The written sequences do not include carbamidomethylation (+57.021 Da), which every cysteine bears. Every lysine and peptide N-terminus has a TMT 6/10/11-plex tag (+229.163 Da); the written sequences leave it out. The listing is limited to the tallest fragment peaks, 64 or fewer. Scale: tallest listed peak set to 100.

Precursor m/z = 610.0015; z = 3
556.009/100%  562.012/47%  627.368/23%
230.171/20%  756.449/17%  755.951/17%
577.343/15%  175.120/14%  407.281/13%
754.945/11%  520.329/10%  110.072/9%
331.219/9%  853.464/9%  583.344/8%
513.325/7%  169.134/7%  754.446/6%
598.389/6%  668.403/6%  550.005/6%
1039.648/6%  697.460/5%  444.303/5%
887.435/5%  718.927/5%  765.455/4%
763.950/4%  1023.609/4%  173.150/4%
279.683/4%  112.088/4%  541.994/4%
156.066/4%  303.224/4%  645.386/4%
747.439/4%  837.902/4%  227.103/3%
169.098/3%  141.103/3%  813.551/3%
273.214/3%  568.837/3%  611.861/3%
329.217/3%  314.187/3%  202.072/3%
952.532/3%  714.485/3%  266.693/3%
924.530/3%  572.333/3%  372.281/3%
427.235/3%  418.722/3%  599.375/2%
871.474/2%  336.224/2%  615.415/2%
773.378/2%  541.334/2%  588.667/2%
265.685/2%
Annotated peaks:
175.120: y1
266.693: y2++
331.219: b1
444.303: b2
615.415: y3-CH4SO
714.485: y4-CH4SO
813.551: y5-CH4SO
1039.648: y7-CH4SO
513.325: b3-H3PO4
627.368: b4-H3PO4
853.464: b6-H3PO4
952.532: b7-H3PO4
303.224: a1
577.343: p-H3PO4+++
588.667: p-CH4SO+++
112.088: Imm-R-NH3
230.171: intact tag
Proposed peptide: TIS(+79.97)NPEVVM(+15.99)KR
Confidence: very strong, 99%
Calculated mass: 1826.9731 Da
Precursor mass error: +5.2 ppm
Protein: Afadin (Afdn, Q9QZQ1)
Position in protein: 214-224
Taxon: Mus musculus
Measured neutral mass: 1826.983 Da
Stretches of unproven order: S3-M9

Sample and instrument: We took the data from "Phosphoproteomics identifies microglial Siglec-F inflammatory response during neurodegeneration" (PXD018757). organism=Mus musculus. Phosphoproteomics of mouse models of neurodegeneration (CK-p25, 5XFAD, Tau P301S) in hippocampus and cortex, compared with wild-type or control mice. TMT-multiplexed peptides were enriched for phosphotyrosine, MAPK/CDK substrate motifs or global phosphopeptides. Urea lysis, trypsin digestion, TMT 6/10-plex labelling, pTyr IP plus IMAC, pSer/pThr motif IP, high-pH fractionation, Fe-NTA; nanoLC-MS/MS on Q Exactive Plus/HF-X Orbitrap, HCD. Experimental condition: method: TMT labelled, phosphopeptide enrichment, LC-MS/MS. Proteolytic enzyme: trypsin. MS2 fragmentation method: HCD.